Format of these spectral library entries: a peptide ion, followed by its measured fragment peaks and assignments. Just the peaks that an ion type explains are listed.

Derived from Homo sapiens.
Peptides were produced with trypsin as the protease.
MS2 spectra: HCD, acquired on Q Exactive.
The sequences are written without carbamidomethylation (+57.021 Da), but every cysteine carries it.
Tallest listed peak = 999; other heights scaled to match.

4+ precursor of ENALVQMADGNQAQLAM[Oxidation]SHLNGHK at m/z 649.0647
200.103 332 int QA
226.083 570 b2-H2O
228.135 306 int VQ
244.094 536 b2
287.100 187 int DGN
297.120 999 b3-H2O
315.130 996 b3
341.192 175 y3
410.205 610 b4-H2O
428.216 510 b4
455.237 365 y4
509.273 196 b5-H2O
527.284 204 b5
568.324 300 y5
617.319 179 y11-H2O²⁺
617.810 295 y11-NH3²⁺
638.322 208 b6-NH3
655.346 215 b6
705.381 274 y6
792.416 361 y7
875.451 197 y8-CH4SO
939.448 209 y8
946.485 385 y9-CH4SO
1010.484 293 y9
1059.575 197 y10-CH4SO
1123.572 219 y10
Confidence: very high